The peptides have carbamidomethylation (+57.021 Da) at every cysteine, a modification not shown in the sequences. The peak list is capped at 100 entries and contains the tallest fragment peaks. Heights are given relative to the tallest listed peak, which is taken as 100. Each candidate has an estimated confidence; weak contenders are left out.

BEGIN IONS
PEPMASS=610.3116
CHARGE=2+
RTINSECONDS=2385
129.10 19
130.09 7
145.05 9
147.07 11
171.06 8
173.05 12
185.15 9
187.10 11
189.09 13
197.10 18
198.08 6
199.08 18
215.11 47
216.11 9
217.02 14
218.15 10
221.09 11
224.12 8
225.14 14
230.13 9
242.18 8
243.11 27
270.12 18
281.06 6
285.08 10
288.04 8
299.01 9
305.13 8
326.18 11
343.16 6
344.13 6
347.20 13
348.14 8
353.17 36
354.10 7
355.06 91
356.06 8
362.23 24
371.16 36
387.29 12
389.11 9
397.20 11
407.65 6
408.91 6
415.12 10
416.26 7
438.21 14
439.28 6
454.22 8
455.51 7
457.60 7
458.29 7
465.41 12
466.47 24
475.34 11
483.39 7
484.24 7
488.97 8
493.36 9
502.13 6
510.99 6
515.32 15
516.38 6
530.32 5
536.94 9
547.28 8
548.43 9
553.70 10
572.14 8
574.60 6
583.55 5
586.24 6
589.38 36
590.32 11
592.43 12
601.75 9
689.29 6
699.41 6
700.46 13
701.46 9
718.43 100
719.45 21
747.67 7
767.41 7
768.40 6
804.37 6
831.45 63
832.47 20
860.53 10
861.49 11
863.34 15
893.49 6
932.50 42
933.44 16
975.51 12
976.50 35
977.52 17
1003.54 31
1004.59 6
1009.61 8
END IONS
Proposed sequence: ESATLENLGSAK
Estimated confidence: high
Theoretical neutral mass: 1218.6092 Da
Error: -0.4 ppm
Explained intensity: 38%
Cleavages seen: 10 of 11
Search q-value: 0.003
Neutral mass: 1218.609 Da
Peptide ends: one end was not made by the enzyme
Order not fixed by the main ion series: E1-S2
Matched peaks: 718.43 = y7; 831.45 = y8; 932.50 = y9; 371.16 = b4-18; 589.38 = y6; 1003.54 = y10; 362.23 = y4; 719.45 = y7 iso1; 832.47 = y8 iso1; 129.10 = y1-18; 199.08 = b2-18; 270.12 = b3-18; 933.44 = y9 iso1; 217.02 = b2; 189.09 = a2; 590.32 = y6 iso1; 147.07 = y1; 475.34 = y5; 218.15 = y2; 389.11 = b4; 288.04 = b3; 305.13 = y3; 1004.59 = y10 iso1

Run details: The proteins had been digested by trypsin. Measured on Orbitrap Fusion (HCD). Fragment masses are of low resolution, good to about 0.5 m/z.